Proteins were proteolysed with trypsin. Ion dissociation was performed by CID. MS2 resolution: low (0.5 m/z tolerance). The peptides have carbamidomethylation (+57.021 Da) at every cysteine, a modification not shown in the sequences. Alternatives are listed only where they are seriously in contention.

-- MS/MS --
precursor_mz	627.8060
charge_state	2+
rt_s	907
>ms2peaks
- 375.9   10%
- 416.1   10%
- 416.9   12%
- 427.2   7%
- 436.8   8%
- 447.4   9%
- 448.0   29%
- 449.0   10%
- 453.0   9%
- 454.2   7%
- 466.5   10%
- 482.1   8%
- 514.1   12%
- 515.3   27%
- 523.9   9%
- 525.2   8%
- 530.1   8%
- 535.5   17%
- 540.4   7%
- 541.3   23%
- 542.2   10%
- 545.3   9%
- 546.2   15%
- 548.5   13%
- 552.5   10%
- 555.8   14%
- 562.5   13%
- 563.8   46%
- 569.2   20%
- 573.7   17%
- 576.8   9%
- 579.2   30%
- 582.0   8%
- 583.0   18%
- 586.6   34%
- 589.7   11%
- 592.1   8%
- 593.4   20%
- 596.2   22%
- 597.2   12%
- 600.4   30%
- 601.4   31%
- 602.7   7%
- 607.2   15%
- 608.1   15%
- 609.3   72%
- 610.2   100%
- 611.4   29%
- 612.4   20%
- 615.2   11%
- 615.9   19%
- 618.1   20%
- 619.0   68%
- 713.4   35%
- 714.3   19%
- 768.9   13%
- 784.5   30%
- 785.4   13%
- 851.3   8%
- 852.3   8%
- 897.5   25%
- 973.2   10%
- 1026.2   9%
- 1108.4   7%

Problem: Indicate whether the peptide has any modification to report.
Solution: Negative.

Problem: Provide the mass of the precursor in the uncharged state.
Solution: 1253.597 Da. Working: subtract the proton mass 1.00728 from the m/z, then multiply by 2.

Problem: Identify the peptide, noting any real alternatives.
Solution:
1. GAGGDLATAHQEK: 99%

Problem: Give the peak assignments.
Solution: 535.5 -> y10^2, 541.3 -> y4, 563.8 -> y11^2, 619.0 -> prec-H2O^2, 713.4 -> y6, 784.5 -> y7, 785.4 -> y7 iso1, 851.3 -> b10, 897.5 -> y8, 1108.4 -> b12

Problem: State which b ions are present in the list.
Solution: b10 and b12.